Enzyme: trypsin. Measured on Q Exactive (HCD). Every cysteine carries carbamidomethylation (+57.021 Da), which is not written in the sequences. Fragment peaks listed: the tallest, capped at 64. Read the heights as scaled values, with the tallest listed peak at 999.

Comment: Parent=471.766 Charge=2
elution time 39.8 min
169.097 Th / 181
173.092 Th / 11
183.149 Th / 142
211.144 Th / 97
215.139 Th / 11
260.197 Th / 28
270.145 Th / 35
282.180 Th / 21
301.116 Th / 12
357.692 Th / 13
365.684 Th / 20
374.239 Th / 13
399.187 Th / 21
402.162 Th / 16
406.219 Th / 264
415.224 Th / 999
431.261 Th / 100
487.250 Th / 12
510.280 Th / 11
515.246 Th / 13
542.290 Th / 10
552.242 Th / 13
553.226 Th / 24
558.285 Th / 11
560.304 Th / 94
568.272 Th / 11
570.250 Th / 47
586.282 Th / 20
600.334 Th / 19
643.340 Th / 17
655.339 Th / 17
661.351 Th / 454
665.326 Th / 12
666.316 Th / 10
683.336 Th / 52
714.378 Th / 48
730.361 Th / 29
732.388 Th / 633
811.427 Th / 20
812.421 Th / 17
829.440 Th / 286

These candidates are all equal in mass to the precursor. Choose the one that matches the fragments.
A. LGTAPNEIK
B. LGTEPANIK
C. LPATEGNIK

C. Number of matched b and y ions: 5 for A, 5 for B and 11 for C.

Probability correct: 0.99
Identified fragments:
y(2)	260.197
y(3)	374.239
y(4)	431.261
y(5)	560.304
y(6)	661.351
y(7)	732.388
y(8)	829.440
y(8)^2	415.224
b(2)	211.144
b(3)	282.180
b(7)	683.336
y(5)-18	542.290
y(6)-18	643.340
y(7)-18	714.378
y(7)-18^2	357.692
y(8)-18	811.427
y(8)-17	812.421
y(8)-18^2	406.219
b(7)-18	665.326
a(2)	183.149
a(7)	655.339
internal PA	169.097
internal AT	173.092
internal PAT	270.145
internal EGN	301.116
internal PATE	399.187
internal TEGN	402.162
internal PATEGN	570.250